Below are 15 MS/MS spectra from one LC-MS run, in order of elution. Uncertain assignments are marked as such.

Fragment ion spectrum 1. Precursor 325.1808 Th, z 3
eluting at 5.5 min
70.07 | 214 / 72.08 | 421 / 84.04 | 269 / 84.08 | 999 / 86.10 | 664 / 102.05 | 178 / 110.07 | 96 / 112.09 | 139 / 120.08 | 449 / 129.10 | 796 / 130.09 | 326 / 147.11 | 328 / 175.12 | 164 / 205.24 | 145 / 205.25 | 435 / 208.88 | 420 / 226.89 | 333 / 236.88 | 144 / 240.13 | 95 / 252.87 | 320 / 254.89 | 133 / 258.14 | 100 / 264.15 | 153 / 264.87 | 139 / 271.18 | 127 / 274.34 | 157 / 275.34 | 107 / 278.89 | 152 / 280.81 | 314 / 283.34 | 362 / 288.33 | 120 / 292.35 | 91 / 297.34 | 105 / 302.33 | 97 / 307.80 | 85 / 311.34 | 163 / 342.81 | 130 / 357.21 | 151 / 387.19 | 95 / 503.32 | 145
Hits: unknown

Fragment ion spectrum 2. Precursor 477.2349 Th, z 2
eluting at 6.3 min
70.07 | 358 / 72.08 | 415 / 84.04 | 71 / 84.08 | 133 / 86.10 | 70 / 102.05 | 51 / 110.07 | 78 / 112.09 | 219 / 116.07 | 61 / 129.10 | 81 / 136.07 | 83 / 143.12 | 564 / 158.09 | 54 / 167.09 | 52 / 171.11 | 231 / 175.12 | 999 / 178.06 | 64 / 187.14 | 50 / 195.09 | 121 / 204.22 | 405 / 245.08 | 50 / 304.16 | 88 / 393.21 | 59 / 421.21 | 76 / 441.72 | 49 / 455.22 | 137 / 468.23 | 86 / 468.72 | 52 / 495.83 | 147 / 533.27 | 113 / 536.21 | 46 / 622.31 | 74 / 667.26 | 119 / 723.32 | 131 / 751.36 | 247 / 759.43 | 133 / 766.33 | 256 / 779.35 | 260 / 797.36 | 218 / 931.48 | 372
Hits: {"AVVEQTER plus a sodium ion in place of a proton (+21.982 Da), site not determined": "high"}
Fragment assignments:
70.07 | 358 ? / 72.08 | 415 V immonium / 84.04 | 71 E-H2O immonium / 84.08 | 133 ? / 86.10 | 70 ? / 102.05 | 51 E immonium / 110.07 | 78 ? / 112.09 | 219 R-NH3 immonium / 116.07 | 61 ? / 129.10 | 81 ? / 136.07 | 83 ? / 143.12 | 564 a2 / 158.09 | 54 y1-NH3 / 167.09 | 52 ? / 171.11 | 231 b2 / 175.12 | 999 y1 / 178.06 | 64 ? / 187.14 | 50 ? / 195.09 | 121 ? / 204.22 | 405 ? / 245.08 | 50 ? / 304.16 | 88 y2 / 393.21 | 59 a4 / 421.21 | 76 b4 / 441.72 | 49 y7 2+ / 455.22 | 137 ? / 468.23 | 86 prec-H2O 2+ / 468.72 | 52 prec-NH3 2+ / 495.83 | 147 ? / 533.27 | 113 y4 / 536.21 | 46 ? / 622.31 | 74 ? / 667.26 | 119 y5-NH3 / 723.32 | 131 ? / 751.36 | 247 a7 / 759.43 | 133 ? / 766.33 | 256 y6-NH3 / 779.35 | 260 b7 / 797.36 | 218 ? / 931.48 | 372 ?

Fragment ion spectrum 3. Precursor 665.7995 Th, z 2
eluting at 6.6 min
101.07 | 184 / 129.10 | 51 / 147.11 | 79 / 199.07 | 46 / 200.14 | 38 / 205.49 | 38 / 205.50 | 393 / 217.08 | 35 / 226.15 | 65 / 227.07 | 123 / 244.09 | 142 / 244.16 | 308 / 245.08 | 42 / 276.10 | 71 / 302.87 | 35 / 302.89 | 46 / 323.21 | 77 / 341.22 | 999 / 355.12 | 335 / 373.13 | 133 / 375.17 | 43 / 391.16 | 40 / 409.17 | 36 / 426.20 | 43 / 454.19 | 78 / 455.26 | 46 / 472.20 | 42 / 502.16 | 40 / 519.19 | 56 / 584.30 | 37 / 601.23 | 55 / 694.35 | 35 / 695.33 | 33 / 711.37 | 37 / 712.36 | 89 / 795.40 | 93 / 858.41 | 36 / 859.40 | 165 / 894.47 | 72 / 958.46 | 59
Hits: {"EDQVM[+15.9949]QQ[+0.9840]NPPK": "high", "EDQVM[+15.9949]QQN[+0.9840]PPK": "very low"}
Same sequence; the site is what is uncertain.
Elemental formula: C54H87N15O22S; Calculated monoisotopic mass: 1329.5871 Da; Share of listed intensity explained: 80%
Fragment assignments under the best match:
101.07 | 184 Q immonium / 129.10 | 51 y1-H2O / 147.11 | 79 y1 / 199.07 | 46 ? / 200.14 | 38 ? / 205.49 | 38 ? / 205.50 | 393 ? / 217.08 | 35 a2 / 226.15 | 65 y2-H2O / 227.07 | 123 b2-H2O / 244.09 | 142 internal DQ / 244.16 | 308 y2 / 245.08 | 42 b2 / 276.10 | 71 internal M[+15.9949]Q / 302.87 | 35 ? / 302.89 | 46 ? / 323.21 | 77 y3-H2O / 341.22 | 999 y3 / 355.12 | 335 b3-H2O / 373.13 | 133 b3 / 375.17 | 43 internal QVM[+15.9949] / 391.16 | 40 ? / 409.17 | 36 ? / 426.20 | 43 ? / 454.19 | 78 b4-H2O / 455.26 | 46 y4 / 472.20 | 42 b4 / 502.16 | 40 ? / 519.19 | 56 internal M[+15.9949]QQ[+0.9840]N / 584.30 | 37 y5 / 601.23 | 55 b5-H2O / 694.35 | 35 ? / 695.33 | 33 y6-NH3 / 711.37 | 37 ? / 712.36 | 89 y6 / 795.40 | 93 y7-CH4SO / 858.41 | 36 ? / 859.40 | 165 y7 / 894.47 | 72 y8-CH4SO / 958.46 | 59 y8

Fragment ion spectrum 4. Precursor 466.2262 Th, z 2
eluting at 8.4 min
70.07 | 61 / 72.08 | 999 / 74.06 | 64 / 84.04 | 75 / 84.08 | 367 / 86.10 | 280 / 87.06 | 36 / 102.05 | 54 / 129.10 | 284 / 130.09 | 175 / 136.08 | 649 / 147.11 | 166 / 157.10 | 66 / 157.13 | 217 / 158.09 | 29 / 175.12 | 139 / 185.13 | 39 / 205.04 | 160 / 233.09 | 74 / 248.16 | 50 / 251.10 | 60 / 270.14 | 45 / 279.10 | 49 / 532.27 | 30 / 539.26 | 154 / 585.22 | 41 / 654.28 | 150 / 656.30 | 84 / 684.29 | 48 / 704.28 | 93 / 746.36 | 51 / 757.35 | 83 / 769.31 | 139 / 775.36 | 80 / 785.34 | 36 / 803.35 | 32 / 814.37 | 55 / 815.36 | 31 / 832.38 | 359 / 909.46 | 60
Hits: {"VGNEYVTK plus a sodium ion in place of a proton (+21.982 Da), site not determined": "high"}
Fragment assignments:
70.07 | 61 ? / 72.08 | 999 V immonium / 74.06 | 64 T immonium / 84.04 | 75 ? / 84.08 | 367 K-NH3 immonium / 86.10 | 280 ? / 87.06 | 36 N immonium / 102.05 | 54 ? / 129.10 | 284 a2 / 130.09 | 175 y1-NH3 / 136.08 | 649 Y immonium / 147.11 | 166 y1 / 157.10 | 66 b2 / 157.13 | 217 ? / 158.09 | 29 ? / 175.12 | 139 ? / 185.13 | 39 ? / 205.04 | 160 ? / 233.09 | 74 ? / 248.16 | 50 y2 / 251.10 | 60 ? / 270.14 | 45 ? / 279.10 | 49 ? / 532.27 | 30 ? / 539.26 | 154 ? / 585.22 | 41 b5 / 654.28 | 150 ? / 656.30 | 84 a6 / 684.29 | 48 b6 / 704.28 | 93 ? / 746.36 | 51 ? / 757.35 | 83 y6-H2O / 769.31 | 139 ? / 775.36 | 80 y6 / 785.34 | 36 b7 / 803.35 | 32 ? / 814.37 | 55 y7-H2O / 815.36 | 31 y7-NH3 / 832.38 | 359 y7 / 909.46 | 60 ?

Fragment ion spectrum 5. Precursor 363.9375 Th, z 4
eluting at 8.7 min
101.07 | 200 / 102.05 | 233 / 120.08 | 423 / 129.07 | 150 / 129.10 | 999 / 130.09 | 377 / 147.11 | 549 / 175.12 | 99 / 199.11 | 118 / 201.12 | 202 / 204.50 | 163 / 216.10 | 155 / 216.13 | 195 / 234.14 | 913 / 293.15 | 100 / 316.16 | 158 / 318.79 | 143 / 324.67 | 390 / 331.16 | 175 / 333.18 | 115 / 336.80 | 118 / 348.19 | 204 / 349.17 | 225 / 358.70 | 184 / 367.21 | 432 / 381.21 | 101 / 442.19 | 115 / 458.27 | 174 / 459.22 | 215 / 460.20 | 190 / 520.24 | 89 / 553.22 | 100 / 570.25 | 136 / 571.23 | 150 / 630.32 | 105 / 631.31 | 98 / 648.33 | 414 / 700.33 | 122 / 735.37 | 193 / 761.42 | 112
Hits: {"KKEFDISQQN[+0.9840]SK": "moderate", "KKEFDISQQ[+0.9840]NSK": "very low", "KKEFDISQ[+0.9840]QNSK": "very low"}
Same sequence; the site is what is uncertain.
Fragment assignments under the best match:
101.07 | 200 Q immonium / 102.05 | 233 E immonium / 120.08 | 423 F immonium / 129.07 | 150 ? / 129.10 | 999 b2 2+ / 130.09 | 377 y1-NH3 / 147.11 | 549 y1 / 175.12 | 99 ? / 199.11 | 118 ? / 201.12 | 202 internal IS / 204.50 | 163 ? / 216.10 | 155 internal SQ / 216.13 | 195 y2-H2O / 234.14 | 913 y2 / 293.15 | 100 ? / 316.16 | 158 b5-NH3 2+ / 318.79 | 143 ? / 324.67 | 390 b5 2+ / 331.16 | 175 y3-H2O / 333.18 | 115 ? / 336.80 | 118 ? / 348.19 | 204 ? / 349.17 | 225 y3 / 358.70 | 184 ? / 367.21 | 432 ? / 381.21 | 101 b6 2+ / 442.19 | 115 ? / 458.27 | 174 ? / 459.22 | 215 y4-H2O / 460.20 | 190 y4-NH3 / 520.24 | 89 internal KEFD / 553.22 | 100 ? / 570.25 | 136 ? / 571.23 | 150 ? / 630.32 | 105 b5-H2O / 631.31 | 98 b5-NH3 / 648.33 | 414 b5 / 700.33 | 122 ? / 735.37 | 193 ? / 761.42 | 112 b6

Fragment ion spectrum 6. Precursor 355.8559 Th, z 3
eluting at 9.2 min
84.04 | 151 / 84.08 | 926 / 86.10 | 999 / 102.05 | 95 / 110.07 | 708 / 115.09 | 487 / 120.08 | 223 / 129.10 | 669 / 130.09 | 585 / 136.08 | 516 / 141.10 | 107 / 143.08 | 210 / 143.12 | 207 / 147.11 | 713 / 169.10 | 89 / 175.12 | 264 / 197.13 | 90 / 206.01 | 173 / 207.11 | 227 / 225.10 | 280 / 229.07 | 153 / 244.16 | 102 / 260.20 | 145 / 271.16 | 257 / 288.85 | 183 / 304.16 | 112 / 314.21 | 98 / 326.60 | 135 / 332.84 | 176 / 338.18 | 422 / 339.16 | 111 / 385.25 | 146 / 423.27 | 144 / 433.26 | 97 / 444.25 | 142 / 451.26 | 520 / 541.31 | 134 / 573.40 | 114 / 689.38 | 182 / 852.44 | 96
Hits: {"AAAYDK[+57.0215]LEK": "moderate"}
Fragment assignments:
84.04 | 151 E-H2O immonium / 84.08 | 926 K-NH3 immonium / 86.10 | 999 L/I immonium / 102.05 | 95 E immonium / 110.07 | 708 ? / 115.09 | 487 a2 / 120.08 | 223 ? / 129.10 | 669 y1-H2O / 130.09 | 585 y1-NH3 / 136.08 | 516 Y immonium / 141.10 | 107 ? / 143.08 | 210 b2 / 143.12 | 207 ? / 147.11 | 713 y1 / 169.10 | 89 ? / 175.12 | 264 ? / 197.13 | 90 ? / 206.01 | 173 ? / 207.11 | 227 ? / 225.10 | 280 ? / 229.07 | 153 ? / 244.16 | 102 ? / 260.20 | 145 ? / 271.16 | 257 ? / 288.85 | 183 ? / 304.16 | 112 ? / 314.21 | 98 ? / 326.60 | 135 ? / 332.84 | 176 ? / 338.18 | 422 ? / 339.16 | 111 b6 2+ / 385.25 | 146 ? / 423.27 | 144 ? / 433.26 | 97 ? / 444.25 | 142 ? / 451.26 | 520 ? / 541.31 | 134 ? / 573.40 | 114 ? / 689.38 | 182 y5 / 852.44 | 96 y6

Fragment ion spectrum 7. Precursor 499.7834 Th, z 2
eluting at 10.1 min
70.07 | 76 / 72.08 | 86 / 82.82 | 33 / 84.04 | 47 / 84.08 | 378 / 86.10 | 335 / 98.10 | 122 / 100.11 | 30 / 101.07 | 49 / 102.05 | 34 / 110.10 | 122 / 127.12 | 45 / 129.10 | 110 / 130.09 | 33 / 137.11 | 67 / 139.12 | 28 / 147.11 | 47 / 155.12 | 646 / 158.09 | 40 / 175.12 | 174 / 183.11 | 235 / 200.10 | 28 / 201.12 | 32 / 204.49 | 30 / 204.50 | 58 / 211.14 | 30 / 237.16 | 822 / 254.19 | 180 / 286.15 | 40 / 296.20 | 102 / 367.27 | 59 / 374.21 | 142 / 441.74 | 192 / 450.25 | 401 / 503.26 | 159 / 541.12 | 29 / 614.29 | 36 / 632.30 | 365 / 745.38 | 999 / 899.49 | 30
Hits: unassigned

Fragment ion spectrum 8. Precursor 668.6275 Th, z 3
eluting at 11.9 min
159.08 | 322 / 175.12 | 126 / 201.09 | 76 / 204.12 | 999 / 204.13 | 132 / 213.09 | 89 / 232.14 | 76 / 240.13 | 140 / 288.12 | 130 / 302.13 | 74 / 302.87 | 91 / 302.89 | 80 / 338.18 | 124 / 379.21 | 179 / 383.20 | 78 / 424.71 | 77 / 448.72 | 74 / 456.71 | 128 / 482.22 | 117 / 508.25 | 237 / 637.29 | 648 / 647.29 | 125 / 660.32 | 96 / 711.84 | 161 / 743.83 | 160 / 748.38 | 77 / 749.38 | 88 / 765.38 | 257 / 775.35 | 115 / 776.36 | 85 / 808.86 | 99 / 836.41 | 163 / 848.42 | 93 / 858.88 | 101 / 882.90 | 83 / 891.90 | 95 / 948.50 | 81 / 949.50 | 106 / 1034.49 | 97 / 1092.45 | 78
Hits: {"SAETEKEMAN[+0.9840]M[+15.9949]KEEFGR": "moderate", "SAETEKEM[+15.9949]AN[+0.9840]MKEEFGR": "very low"}
Same sequence; the site is what is uncertain.
Fragment assignments under the best match:
159.08 | 322 b2 / 175.12 | 126 y1 / 201.09 | 76 internal AE / 204.12 | 999 ? / 204.13 | 132 ? / 213.09 | 89 ? / 232.14 | 76 y2 / 240.13 | 140 ? / 288.12 | 130 b3 / 302.13 | 74 internal AET / 302.87 | 91 ? / 302.89 | 80 ? / 338.18 | 124 ? / 379.21 | 179 y3 / 383.20 | 78 y6 2+ / 424.71 | 77 y7-CH4SO 2+ / 448.72 | 74 ? / 456.71 | 128 y7 2+ / 482.22 | 117 ? / 508.25 | 237 y4 / 637.29 | 648 y5 / 647.29 | 125 prec-CH4SO 3+ / 660.32 | 96 ? / 711.84 | 161 y12-CH4SO 2+ / 743.83 | 160 y12 2+ / 748.38 | 77 ? / 749.38 | 88 ? / 765.38 | 257 y6 / 775.35 | 115 b7 / 776.36 | 85 ? / 808.86 | 99 ? / 836.41 | 163 ? / 848.42 | 93 y7-CH4SO / 858.88 | 101 y14 2+ / 882.90 | 83 ? / 891.90 | 95 ? / 948.50 | 81 ? / 949.50 | 106 ? / 1034.49 | 97 y9-CH4SO / 1092.45 | 78 b10

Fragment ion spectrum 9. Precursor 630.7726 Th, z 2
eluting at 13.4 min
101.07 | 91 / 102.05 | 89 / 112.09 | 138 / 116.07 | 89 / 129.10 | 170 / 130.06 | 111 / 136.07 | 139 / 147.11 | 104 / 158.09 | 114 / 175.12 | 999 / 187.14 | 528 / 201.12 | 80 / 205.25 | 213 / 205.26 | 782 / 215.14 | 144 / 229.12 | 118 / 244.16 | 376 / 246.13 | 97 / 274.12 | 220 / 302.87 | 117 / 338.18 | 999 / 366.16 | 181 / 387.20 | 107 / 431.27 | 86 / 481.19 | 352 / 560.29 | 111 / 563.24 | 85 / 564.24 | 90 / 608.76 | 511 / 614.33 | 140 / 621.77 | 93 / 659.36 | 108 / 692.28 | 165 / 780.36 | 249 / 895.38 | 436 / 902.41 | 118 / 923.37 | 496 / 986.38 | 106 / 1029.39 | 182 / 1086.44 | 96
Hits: {"TLEDQANEYR + a sodium ion in place of a proton (+21.982 Da) (site open)": "high"}
Fragment assignments:
101.07 | 91 Q immonium / 102.05 | 89 E immonium / 112.09 | 138 R-NH3 immonium / 116.07 | 89 ? / 129.10 | 170 ? / 130.06 | 111 ? / 136.07 | 139 Y immonium / 147.11 | 104 ? / 158.09 | 114 y1-NH3 / 175.12 | 999 y1 / 187.14 | 528 a2 / 201.12 | 80 ? / 205.25 | 213 ? / 205.26 | 782 ? / 215.14 | 144 b2 / 229.12 | 118 ? / 244.16 | 376 ? / 246.13 | 97 ? / 274.12 | 220 ? / 302.87 | 117 ? / 338.18 | 999 y2 / 366.16 | 181 b3 / 387.20 | 107 ? / 431.27 | 86 ? / 481.19 | 352 b4 / 560.29 | 111 ? / 563.24 | 85 ? / 564.24 | 90 y4-NH3 / 608.76 | 511 ? / 614.33 | 140 ? / 621.77 | 93 prec-H2O 2+ / 659.36 | 108 ? / 692.28 | 165 ? / 780.36 | 249 y6 / 895.38 | 436 a8 / 902.41 | 118 ? / 923.37 | 496 b8 / 986.38 | 106 ? / 1029.39 | 182 y8-NH3 / 1086.44 | 96 b9

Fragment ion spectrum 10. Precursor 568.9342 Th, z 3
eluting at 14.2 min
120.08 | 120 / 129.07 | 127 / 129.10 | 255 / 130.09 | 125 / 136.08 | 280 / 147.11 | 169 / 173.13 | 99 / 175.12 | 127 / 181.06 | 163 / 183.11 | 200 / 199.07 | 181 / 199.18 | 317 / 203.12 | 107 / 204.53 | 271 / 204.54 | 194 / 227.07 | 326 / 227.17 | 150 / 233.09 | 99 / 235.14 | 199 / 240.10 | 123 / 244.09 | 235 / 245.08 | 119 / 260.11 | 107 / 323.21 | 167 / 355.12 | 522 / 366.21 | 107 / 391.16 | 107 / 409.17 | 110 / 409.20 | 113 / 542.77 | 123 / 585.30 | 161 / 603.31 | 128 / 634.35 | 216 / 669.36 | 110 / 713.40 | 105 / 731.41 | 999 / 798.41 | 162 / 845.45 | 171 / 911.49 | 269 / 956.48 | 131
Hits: {"EDQVMQ[+0.9840]QNPPKFDK": "low", "EDQVMQQ[+0.9840]NPPKFDK": "very low", "EDQVMQQNPPKFDK picked at isotope +1": "very low"}
Fragment assignments under the best match:
120.08 | 120 F immonium / 129.07 | 127 ? / 129.10 | 255 y1-H2O / 130.09 | 125 y1-NH3 / 136.08 | 280 ? / 147.11 | 169 y1 / 173.13 | 99 ? / 175.12 | 127 ? / 181.06 | 163 ? / 183.11 | 200 ? / 199.07 | 181 ? / 199.18 | 317 ? / 203.12 | 107 ? / 204.53 | 271 ? / 204.54 | 194 ? / 227.07 | 326 b2-H2O / 227.17 | 150 ? / 233.09 | 99 ? / 235.14 | 199 ? / 240.10 | 123 ? / 244.09 | 235 internal DQ / 245.08 | 119 b2 / 260.11 | 107 ? / 323.21 | 167 internal PPK / 355.12 | 522 b3-H2O / 366.21 | 107 y6 2+ / 391.16 | 107 ? / 409.17 | 110 ? / 409.20 | 113 y3 / 542.77 | 123 y9-H2O 2+ / 585.30 | 161 internal PPKFD / 603.31 | 128 ? / 634.35 | 216 y5 / 669.36 | 110 ? / 713.40 | 105 y6-H2O / 731.41 | 999 y6 / 798.41 | 162 ? / 845.45 | 171 y7 / 911.49 | 269 ? / 956.48 | 131 y8-NH3

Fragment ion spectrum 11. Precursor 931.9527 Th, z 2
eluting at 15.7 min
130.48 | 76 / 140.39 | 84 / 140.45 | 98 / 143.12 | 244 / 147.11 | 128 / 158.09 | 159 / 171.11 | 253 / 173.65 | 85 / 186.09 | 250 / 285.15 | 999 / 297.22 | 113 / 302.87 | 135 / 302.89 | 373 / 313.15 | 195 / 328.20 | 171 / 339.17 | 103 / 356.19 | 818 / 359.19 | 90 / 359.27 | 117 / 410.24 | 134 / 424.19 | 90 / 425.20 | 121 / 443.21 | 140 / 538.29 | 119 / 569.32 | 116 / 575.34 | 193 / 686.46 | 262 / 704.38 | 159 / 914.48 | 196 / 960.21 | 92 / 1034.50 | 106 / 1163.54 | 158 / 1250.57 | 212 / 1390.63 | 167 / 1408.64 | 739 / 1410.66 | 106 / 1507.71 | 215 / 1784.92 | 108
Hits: {"AVNAVGTSENSQ[+0.9840]ESEVIK": "low", "AVNAVGTSEN[+0.9840]SQESEVIK": "low"}
Same sequence; the site is what is uncertain.
Fragment assignments under the best match:
130.48 | 76 ? / 140.39 | 84 ? / 140.45 | 98 ? / 143.12 | 244 a2 / 147.11 | 128 y1 / 158.09 | 159 internal NA-CO / 171.11 | 253 b2 / 173.65 | 85 ? / 186.09 | 250 internal NA / 285.15 | 999 b3 / 297.22 | 113 ? / 302.87 | 135 ? / 302.89 | 373 ? / 313.15 | 195 ? / 328.20 | 171 a4 / 339.17 | 103 b4-NH3 / 356.19 | 818 b4 / 359.19 | 90 ? / 359.27 | 117 y3 / 410.24 | 134 ? / 424.19 | 90 ? / 425.20 | 121 ? / 443.21 | 140 ? / 538.29 | 119 ? / 569.32 | 116 ? / 575.34 | 193 y5 / 686.46 | 262 ? / 704.38 | 159 y6 / 914.48 | 196 ? / 960.21 | 92 ? / 1034.50 | 106 y9 / 1163.54 | 158 y10 / 1250.57 | 212 y11 / 1390.63 | 167 y13-H2O / 1408.64 | 739 y13 / 1410.66 | 106 ? / 1507.71 | 215 y14 / 1784.92 | 108 ?

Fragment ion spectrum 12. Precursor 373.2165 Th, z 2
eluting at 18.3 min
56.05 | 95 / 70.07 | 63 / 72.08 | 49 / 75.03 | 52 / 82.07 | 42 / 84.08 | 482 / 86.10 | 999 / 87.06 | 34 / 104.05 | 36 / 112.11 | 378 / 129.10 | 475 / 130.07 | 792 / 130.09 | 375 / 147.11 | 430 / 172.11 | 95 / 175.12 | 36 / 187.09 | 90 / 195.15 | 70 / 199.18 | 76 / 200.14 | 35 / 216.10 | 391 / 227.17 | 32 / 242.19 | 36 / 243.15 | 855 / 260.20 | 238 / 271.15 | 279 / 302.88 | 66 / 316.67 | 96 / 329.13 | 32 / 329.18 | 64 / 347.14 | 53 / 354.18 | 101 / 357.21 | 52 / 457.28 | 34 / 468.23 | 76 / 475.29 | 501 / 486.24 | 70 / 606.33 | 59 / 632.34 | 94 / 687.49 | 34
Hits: {"LPMGSIK": "low", "[+26.0157]-FPGASLK": "very low"}
More than one sequence is compatible with the scan.
Fragment assignments under the best match:
56.05 | 95 ? / 70.07 | 63 P immonium / 72.08 | 49 ? / 75.03 | 52 ? / 82.07 | 42 ? / 84.08 | 482 K-NH3 immonium / 86.10 | 999 L/I immonium / 87.06 | 34 ? / 104.05 | 36 M immonium / 112.11 | 378 ? / 129.10 | 475 y1-H2O / 130.07 | 792 ? / 130.09 | 375 y1-NH3 / 147.11 | 430 y1 / 172.11 | 95 ? / 175.12 | 36 ? / 187.09 | 90 ? / 195.15 | 70 ? / 199.18 | 76 ? / 200.14 | 35 ? / 216.10 | 391 ? / 227.17 | 32 ? / 242.19 | 36 y2-H2O / 243.15 | 855 ? / 260.20 | 238 y2 / 271.15 | 279 ? / 302.88 | 66 ? / 316.67 | 96 y6 2+ / 329.13 | 32 ? / 329.18 | 64 ? / 347.14 | 53 ? / 354.18 | 101 ? / 357.21 | 52 ? / 457.28 | 34 ? / 468.23 | 76 b5-H2O / 475.29 | 501 ? / 486.24 | 70 b5 / 606.33 | 59 ? / 632.34 | 94 y6 / 687.49 | 34 ?

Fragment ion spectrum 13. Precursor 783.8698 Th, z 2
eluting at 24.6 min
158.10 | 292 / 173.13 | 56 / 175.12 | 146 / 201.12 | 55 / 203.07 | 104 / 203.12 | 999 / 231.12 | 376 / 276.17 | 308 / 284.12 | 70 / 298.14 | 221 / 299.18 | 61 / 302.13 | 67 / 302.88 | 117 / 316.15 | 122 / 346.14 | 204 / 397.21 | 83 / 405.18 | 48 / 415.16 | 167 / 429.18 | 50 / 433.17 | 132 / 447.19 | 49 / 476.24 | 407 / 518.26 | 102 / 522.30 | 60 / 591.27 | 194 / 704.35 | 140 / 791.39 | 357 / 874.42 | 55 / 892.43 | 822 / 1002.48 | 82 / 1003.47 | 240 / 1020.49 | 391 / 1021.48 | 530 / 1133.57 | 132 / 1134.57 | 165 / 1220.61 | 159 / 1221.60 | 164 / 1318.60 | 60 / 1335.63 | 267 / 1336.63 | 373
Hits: {"MVDSLQTSLDAETR picked at isotope +1": "high"}
Elemental formula: C63H108N18O26S; Calculated monoisotopic mass: 1564.7403 Da; Share of listed intensity explained: 78%
Fragment assignments:
158.10 | 292 ? / 173.13 | 56 internal SL-CO / 175.12 | 146 y1 / 201.12 | 55 internal SL / 203.07 | 104 internal DS / 203.12 | 999 a2 / 231.12 | 376 b2 / 276.17 | 308 y2 / 284.12 | 70 internal VDS-H2O / 298.14 | 221 internal DSL-H2O / 299.18 | 61 ? / 302.13 | 67 internal VDS / 302.88 | 117 ? / 316.15 | 122 internal DSL / 346.14 | 204 b3 / 397.21 | 83 ? / 405.18 | 48 a4 / 415.16 | 167 b4-H2O / 429.18 | 50 ? / 433.17 | 132 b4 / 447.19 | 49 ? / 476.24 | 407 y4 / 518.26 | 102 ? / 522.30 | 60 ? / 591.27 | 194 y5 / 704.35 | 140 y6 / 791.39 | 357 y7 / 874.42 | 55 y8-H2O / 892.43 | 822 y8 / 1002.48 | 82 y9-H2O / 1003.47 | 240 y9-NH3 / 1020.49 | 391 y9 / 1021.48 | 530 ? / 1133.57 | 132 y10 / 1134.57 | 165 y10 isotope / 1220.61 | 159 y11 / 1221.60 | 164 ? / 1318.60 | 60 y12-NH3 / 1335.63 | 267 y12 / 1336.63 | 373 ?

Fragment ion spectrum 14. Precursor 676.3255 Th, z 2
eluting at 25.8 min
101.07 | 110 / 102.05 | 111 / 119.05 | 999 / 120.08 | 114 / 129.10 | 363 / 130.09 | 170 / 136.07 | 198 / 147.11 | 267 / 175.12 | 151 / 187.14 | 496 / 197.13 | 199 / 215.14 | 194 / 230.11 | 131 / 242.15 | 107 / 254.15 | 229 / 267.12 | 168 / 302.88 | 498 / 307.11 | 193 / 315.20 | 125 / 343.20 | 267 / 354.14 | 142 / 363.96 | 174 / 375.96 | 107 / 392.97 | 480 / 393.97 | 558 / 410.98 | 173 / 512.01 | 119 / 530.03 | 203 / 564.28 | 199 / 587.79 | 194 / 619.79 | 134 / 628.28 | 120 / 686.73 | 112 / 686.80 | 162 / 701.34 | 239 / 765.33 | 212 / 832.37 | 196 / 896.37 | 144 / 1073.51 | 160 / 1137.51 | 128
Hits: {"LTGAIMHYGNM[+15.9949]K": "moderate", "LTGAIMHFGNM[+31.9898]K": "very low"}
More than one sequence is compatible with the scan.
Fragment assignments under the best match:
101.07 | 110 ? / 102.05 | 111 ? / 119.05 | 999 ? / 120.08 | 114 ? / 129.10 | 363 y1-H2O / 130.09 | 170 y1-NH3 / 136.07 | 198 Y immonium / 147.11 | 267 y1 / 175.12 | 151 ? / 187.14 | 496 a2 / 197.13 | 199 b2-H2O / 215.14 | 194 b2 / 230.11 | 131 internal TGA / 242.15 | 107 internal GAI / 254.15 | 229 b3-H2O / 267.12 | 168 ? / 302.88 | 498 ? / 307.11 | 193 ? / 315.20 | 125 a4 / 343.20 | 267 b4 / 354.14 | 142 ? / 363.96 | 174 ? / 375.96 | 107 ? / 392.97 | 480 ? / 393.97 | 558 ? / 410.98 | 173 ? / 512.01 | 119 ? / 530.03 | 203 ? / 564.28 | 199 y5-CH4SO / 587.79 | 194 y11-CH4SO 2+ / 619.79 | 134 y11 2+ / 628.28 | 120 y5 / 686.73 | 112 ? / 686.80 | 162 ? / 701.34 | 239 y6-CH4SO / 765.33 | 212 y6 / 832.37 | 196 y7-CH4SO / 896.37 | 144 y7 / 1073.51 | 160 y10-CH4SO / 1137.51 | 128 y10

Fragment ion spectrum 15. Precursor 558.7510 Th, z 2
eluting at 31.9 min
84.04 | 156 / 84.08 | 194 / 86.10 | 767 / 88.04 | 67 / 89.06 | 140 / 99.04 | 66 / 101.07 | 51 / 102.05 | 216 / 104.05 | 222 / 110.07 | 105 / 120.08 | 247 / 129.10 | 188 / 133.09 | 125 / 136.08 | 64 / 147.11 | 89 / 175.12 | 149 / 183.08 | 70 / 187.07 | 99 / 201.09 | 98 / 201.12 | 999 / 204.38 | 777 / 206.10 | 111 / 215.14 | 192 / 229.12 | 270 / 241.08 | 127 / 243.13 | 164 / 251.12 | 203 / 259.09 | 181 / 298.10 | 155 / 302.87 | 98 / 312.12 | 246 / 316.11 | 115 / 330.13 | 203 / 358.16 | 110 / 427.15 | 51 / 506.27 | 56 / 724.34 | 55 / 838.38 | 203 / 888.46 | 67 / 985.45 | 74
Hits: {"MFNW[+31.9898]MVTR": "moderate"}
Fragment assignments:
84.04 | 156 ? / 84.08 | 194 ? / 86.10 | 767 ? / 88.04 | 67 ? / 89.06 | 140 ? / 99.04 | 66 ? / 101.07 | 51 ? / 102.05 | 216 ? / 104.05 | 222 M immonium / 110.07 | 105 ? / 120.08 | 247 F immonium / 129.10 | 188 ? / 133.09 | 125 ? / 136.08 | 64 ? / 147.11 | 89 ? / 175.12 | 149 y1 / 183.08 | 70 ? / 187.07 | 99 ? / 201.09 | 98 ? / 201.12 | 999 ? / 204.38 | 777 ? / 206.10 | 111 ? / 215.14 | 192 ? / 229.12 | 270 ? / 241.08 | 127 ? / 243.13 | 164 ? / 251.12 | 203 a2 / 259.09 | 181 ? / 298.10 | 155 ? / 302.87 | 98 ? / 312.12 | 246 ? / 316.11 | 115 ? / 330.13 | 203 ? / 358.16 | 110 ? / 427.15 | 51 ? / 506.27 | 56 y4 / 724.34 | 55 y5 / 838.38 | 203 y6 / 888.46 | 67 ? / 985.45 | 74 y7

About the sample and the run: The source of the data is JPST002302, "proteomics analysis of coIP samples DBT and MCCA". This one is from Mus musculus. The sample: genotype: wild type; treatment: anti-DBT antibody pull-down. The peptides come from proteins digested with trypsin. The mass spectrometer used was Q Exactive, with HCD as the fragmentation method.